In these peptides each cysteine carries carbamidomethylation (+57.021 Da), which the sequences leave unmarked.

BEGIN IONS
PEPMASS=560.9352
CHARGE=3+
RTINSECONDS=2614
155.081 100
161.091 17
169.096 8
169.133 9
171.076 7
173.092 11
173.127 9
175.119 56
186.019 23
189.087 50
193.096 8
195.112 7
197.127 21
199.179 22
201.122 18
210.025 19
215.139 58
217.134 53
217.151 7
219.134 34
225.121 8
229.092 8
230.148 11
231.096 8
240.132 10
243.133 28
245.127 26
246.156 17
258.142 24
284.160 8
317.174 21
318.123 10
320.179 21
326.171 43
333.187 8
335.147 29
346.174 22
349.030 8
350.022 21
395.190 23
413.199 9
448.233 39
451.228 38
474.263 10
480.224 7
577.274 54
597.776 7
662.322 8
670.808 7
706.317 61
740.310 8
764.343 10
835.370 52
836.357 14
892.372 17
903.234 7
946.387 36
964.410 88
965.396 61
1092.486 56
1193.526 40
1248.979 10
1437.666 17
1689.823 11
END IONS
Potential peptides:
1. ATAPFTKEEEELCR (firm)
Modifications: only the fixed ones; Theoretical neutral mass: 1679.7825 Da; Mass error: +0.8 ppm; Bond coverage: 10 of 13; Precursor neutral mass: 1679.784 Da; Residues the ladder does not order: A1-T2, F5-T6
Interpreted peaks: b2-H2O 155.081, int. AP 169.096, b2 173.092, y1 175.119, int. EL-CO 215.139, int. PF-CO 217.134, int. EL-H2O 225.121, int. TK 230.148, int. KE-H2O 240.132, int. EL 243.133, int. PF 245.127, int. KE 258.142, y2-NH3 318.123, y2 335.147, int. PFT 346.174, y3 448.233, y4 577.274, y10++ 670.808, y5 706.317, y7-H2O 946.387, y7 964.410, y8 1092.486, y11 1437.666

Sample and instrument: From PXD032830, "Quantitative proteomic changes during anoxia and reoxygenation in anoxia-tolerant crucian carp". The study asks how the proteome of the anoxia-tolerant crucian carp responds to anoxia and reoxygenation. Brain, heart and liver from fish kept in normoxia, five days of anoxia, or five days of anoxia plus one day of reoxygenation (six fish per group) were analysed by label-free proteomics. Tissue lysis, acetone precipitation, reduction and alkylation, trypsin digestion, ZipTip C18 cleanup; nano-LC on a 50 cm PepMap C18 column with a Q Exactive, data-dependent top-10 HCD, label-free quantification. Experimental condition: organism: Carassius carassius. Digested with trypsin. Mass spectrometer: Q Exactive.